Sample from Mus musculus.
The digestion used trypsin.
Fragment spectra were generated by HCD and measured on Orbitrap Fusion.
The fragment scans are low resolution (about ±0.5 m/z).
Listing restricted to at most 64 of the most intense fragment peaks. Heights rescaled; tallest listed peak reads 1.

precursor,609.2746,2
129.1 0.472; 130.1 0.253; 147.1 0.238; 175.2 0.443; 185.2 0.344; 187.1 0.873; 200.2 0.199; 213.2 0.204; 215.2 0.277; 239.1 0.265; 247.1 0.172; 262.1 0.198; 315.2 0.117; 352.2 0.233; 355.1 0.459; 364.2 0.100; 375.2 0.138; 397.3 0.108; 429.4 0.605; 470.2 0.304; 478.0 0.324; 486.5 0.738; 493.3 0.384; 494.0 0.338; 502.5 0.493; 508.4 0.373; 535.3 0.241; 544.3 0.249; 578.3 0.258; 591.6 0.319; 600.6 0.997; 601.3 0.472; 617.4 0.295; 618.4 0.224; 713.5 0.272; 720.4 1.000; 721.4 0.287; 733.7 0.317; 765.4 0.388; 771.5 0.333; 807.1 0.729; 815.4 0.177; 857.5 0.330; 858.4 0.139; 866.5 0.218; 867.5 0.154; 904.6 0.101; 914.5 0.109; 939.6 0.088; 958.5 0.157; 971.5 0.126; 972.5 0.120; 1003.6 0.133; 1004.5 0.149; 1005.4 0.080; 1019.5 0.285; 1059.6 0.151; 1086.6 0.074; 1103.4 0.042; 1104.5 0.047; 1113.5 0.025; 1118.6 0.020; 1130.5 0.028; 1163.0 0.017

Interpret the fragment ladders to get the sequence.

Since the precursor at m/z 609.2746 has charge 2+, its neutral mass is 1216.535 Da.

Reading the y ions from the C-terminus, with water plus a proton (19.018) as the start:
y1 175.2: +156.2 = R
y2 262.1: +86.9 = S
y3 375.2: +113.1 = L/I
y5 617.4: +242.2 = possibly E + L/I, or K/Q + N (order not shown)
y6 720.4: +103.0 = C
y7 857.5: +137.1 = H
y8 971.5: +114.0 = N
y9 1086.6: +115.1 = D
From the final y ion to the full peptide (MH+): 130.9 = M

Partial sequence: MDNHC{242.2}LSR. I and L are not distinguished.

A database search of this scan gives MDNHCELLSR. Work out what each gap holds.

242.2: EL, 242.127 by calculation
Peptide mass: 1216.533 Da (calculated).

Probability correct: 99%
Peak assignments:
| m/z | ion |
|---|---|
| 175.2 | y1 |
| 262.1 | y2 |
| 375.2 | y3 |
| 617.4 | y5 |
| 720.4 | y6 |
| 857.5 | y7 |
| 429.4 | y7++ |
| 971.5 | y8 |
| 486.5 | y8++ |
| 1086.6 | y9 |
| 247.1 | b2 |
| 600.6 | precursor-H2O++ |
| 721.4 | y6 iso1 |
| 858.4 | y7 iso1 |